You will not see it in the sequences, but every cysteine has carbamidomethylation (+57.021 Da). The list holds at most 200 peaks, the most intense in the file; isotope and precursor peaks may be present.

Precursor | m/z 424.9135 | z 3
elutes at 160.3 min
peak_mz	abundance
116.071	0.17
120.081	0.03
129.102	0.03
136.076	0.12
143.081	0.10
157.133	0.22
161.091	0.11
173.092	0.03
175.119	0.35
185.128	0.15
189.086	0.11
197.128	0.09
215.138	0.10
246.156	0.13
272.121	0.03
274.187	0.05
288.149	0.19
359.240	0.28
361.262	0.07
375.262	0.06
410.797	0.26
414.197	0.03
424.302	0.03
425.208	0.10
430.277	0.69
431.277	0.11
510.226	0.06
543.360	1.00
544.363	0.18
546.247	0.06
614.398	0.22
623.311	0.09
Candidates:
  STTAANLALALAR - 99%
Chemical formula: C54H97N17O18; Theoretical neutral mass: 1271.7197 Da; Precursor error: -0.8 ppm; Matched intensity: 72%; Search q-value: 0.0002; Measured neutral mass: 1271.719 Da; Order not fixed by the main ion series: S1-T2, T3-N6
Fragment annotation:
175.119  y1
246.156  y2
359.240  y3
430.277  y4
543.360  y5
614.398  y6
189.086  b2
546.247  b6
272.121  b3-H2O
414.197  b5-H2O
161.091  a2
143.081  int. AA
157.133  int. LA-CO
173.092  int. TA
185.128  int. LA
431.277  y4 M+1
544.363  y5 M+1

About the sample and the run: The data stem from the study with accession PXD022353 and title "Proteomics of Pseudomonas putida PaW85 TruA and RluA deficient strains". Sample species: Pseudomonas putida KT2440. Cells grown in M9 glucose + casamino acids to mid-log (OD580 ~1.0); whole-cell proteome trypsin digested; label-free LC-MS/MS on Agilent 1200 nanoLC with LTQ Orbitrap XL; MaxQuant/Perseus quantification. Sample conditions: strain: PaW85 (KT2440 isogenic); material: whole cells; genotype: rluA deletion; medium: M9 glucose + casamino acids; time: mid-log phase. The protein sample was treated with trypsin for digestion. Note that the instrument was LTQ Orbitrap XL.